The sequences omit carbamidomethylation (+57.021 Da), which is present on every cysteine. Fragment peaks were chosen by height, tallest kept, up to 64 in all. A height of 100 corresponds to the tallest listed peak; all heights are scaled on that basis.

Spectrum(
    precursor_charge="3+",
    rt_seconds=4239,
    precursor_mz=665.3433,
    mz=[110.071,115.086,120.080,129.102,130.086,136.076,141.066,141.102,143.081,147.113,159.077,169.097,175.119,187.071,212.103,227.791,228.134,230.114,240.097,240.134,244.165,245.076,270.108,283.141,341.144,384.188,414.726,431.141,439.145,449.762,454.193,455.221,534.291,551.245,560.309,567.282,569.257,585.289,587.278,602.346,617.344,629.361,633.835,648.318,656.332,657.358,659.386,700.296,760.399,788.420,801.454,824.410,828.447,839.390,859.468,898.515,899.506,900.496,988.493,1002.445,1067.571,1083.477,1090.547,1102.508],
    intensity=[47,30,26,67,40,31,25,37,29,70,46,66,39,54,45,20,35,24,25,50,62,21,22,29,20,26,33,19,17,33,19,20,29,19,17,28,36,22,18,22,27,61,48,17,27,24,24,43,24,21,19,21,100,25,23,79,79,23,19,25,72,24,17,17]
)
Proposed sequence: AASAAGASPAATPAAPESGTIPK (confidence 90%)
Monoisotopic mass: 1993.0116 Da
Error: -1.8 ppm
Explained intensity: 34%
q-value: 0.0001
Protein: Alkyldihydroxyacetonephosphate synthase, peroxisomal (Agps, Q8C0I1)
Position in protein: 50-72
Neutral mass: 1993.008 Da
Stretches of unproven order: A4-S8, P9-T12, P13-A15, P16-E17, S18-I21
What each peak is: {"a2": 115.086, "y1-H2O": 129.102, "y1-NH3": 130.086, "b2": 143.081, "y1": 147.113, "b3-H2O": 212.103, "b3": 230.114, "int PAA": 240.134, "y2": 244.165, "b4-H2O": 283.141, "y8++": 414.726, "y11++": 534.291, "int PESGTI": 585.289, "b8": 587.278, "y6": 602.346, "y8": 828.447, "y11": 1067.571}
Probably mixed in: ADEDPALFHSVK [z=2] - b2 187.071, b4 431.141, y5 617.344, y8 898.515, b10 1083.477

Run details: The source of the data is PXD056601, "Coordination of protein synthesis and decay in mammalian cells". Biological source: Mus musculus. The peptides result from digestion with trypsin. The mass spectrometer used was Orbitrap Exploris 480, with HCD as the fragmentation method.